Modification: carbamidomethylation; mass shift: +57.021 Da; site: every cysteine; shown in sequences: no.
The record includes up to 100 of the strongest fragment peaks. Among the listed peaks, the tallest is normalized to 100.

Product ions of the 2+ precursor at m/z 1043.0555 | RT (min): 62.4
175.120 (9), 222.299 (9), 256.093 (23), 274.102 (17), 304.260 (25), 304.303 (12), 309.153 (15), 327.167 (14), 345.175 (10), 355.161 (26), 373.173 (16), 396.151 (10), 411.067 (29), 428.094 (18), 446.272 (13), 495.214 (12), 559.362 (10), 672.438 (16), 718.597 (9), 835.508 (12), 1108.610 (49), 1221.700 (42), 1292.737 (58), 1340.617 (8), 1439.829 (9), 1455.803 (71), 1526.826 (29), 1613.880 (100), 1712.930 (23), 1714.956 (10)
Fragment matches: y1 at 175.120 | b3-18 at 256.093 | b3 at 274.102 | a4 at 345.175 | b4-18 at 355.161 | b4 at 373.173 | y4 at 446.272 | y5 at 559.362 | y6 at 672.438 | y7 at 835.508 | y9 at 1108.610 | y10 at 1221.700 | y11 at 1292.737 | y12 at 1455.803 | y13 at 1526.826 | y14 at 1613.880 | y15 at 1712.930
Matches:
* EGSVVSAYAICLYLLSLAR	firm, 99%
Mods: only the fixed ones
Molecular formula: C94H153N23O28S
Calculated mass: 2084.0976 Da
Cleavages seen: 13 of 18
Species: Toxoplasma gondii

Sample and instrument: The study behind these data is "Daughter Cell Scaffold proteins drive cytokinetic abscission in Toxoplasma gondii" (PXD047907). The specimen is from Toxoplasma gondii GT1. The sample: material: tachyzoites. Cleaved with trypsin. MS used: Q Exactive.